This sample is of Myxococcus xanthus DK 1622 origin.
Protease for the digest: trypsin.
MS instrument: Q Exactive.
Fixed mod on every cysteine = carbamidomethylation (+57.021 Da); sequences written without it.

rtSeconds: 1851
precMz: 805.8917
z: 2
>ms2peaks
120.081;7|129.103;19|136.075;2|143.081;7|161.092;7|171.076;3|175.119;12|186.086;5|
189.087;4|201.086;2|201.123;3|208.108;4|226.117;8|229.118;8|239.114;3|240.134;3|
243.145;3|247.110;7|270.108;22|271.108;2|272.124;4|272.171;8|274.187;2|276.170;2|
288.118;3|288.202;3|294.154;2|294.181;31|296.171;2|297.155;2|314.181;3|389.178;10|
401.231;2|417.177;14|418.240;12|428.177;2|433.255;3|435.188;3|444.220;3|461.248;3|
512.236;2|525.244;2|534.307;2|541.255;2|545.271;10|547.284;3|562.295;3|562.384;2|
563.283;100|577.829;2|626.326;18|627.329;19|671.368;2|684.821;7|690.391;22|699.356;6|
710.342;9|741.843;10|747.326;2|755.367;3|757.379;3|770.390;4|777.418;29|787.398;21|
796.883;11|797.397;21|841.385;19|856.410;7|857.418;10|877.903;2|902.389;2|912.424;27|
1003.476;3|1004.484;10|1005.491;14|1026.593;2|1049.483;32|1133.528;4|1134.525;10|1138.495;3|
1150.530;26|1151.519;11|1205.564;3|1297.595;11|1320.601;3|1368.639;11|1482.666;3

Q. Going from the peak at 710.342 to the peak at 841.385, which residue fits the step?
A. The observed gap, 131.043, agrees with the residue mass of methionine (M), 131.040.

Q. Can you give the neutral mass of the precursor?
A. By the relation M = (m/z − 1.00728) × 2, M is 1609.769 Da.

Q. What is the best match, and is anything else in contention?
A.
  KNAFTHAMYEAATR | 0.99

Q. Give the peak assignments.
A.
imm. F 120.081
imm. Y 136.075
y1 175.119
b2-NH3 226.117
b2 243.145
internal EAA 272.124
y2 276.170
b3-H2O 296.171
b3-NH3 297.155
b3 314.181
y4 418.240
a4 433.255
internal YEAA 435.188
b4-NH3 444.220
b4 461.248
y9++ 525.244
b5-NH3 545.271
y5 547.284
b5 562.295
y12++ 684.821
b6 699.356
y6 710.342
y13++ 741.843
b7 770.390
prec-H2O++ 796.883
y7 841.385
y8 912.424
y9 1049.483
y10 1150.530
y11 1297.595
y12 1368.639
y13 1482.666

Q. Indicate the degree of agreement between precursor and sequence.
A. Error in ppm: +1.1 (calculated m/z 805.8908).